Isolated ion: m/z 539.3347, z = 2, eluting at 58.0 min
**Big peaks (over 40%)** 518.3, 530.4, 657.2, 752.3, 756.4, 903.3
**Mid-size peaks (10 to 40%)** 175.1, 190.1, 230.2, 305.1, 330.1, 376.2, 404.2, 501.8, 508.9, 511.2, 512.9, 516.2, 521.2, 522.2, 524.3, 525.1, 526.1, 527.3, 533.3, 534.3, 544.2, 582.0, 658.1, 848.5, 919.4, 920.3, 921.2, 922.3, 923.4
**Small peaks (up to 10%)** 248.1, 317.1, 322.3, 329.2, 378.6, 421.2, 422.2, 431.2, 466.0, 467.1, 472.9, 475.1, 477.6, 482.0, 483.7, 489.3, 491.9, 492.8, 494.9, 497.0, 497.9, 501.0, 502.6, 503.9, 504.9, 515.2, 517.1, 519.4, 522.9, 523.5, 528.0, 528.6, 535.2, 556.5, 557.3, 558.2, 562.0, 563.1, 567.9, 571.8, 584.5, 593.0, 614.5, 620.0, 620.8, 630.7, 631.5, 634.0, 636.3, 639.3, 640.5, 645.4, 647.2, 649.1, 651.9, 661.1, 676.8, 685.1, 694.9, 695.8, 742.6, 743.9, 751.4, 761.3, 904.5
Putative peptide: (+229.16)-SNLLVFR
Chance of being right: 0.99
Theoretical neutral mass: 1076.6545 Da
Mass error: +0.3 ppm
Share of listed intensity explained: 30%
Bonds covered: 6 of 6
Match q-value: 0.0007
From protein: Tyrosine-protein kinase JAK2 (Jak2, Q62120)
Species: Mus musculus
Precursor neutral mass: 1076.655 Da
Stretches of unproven order: none
Fragment ions:
175.1,y1
317.1,b1
421.2,y3
431.2,b2
516.2,a3
530.4,p-H2O 2+
544.2,b3
639.3,b4-H2O
647.2,y5
657.2,b4
658.1,b4 isotope
756.4,b5
761.3,y6
903.3,b6
904.5,b6 isotope

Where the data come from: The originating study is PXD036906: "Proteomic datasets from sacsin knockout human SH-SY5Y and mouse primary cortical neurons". The sample is from Mus musculus. Protease for the digest: trypsin. Fragmentation mode: CID. Fragment tolerance: 0.5 m/z.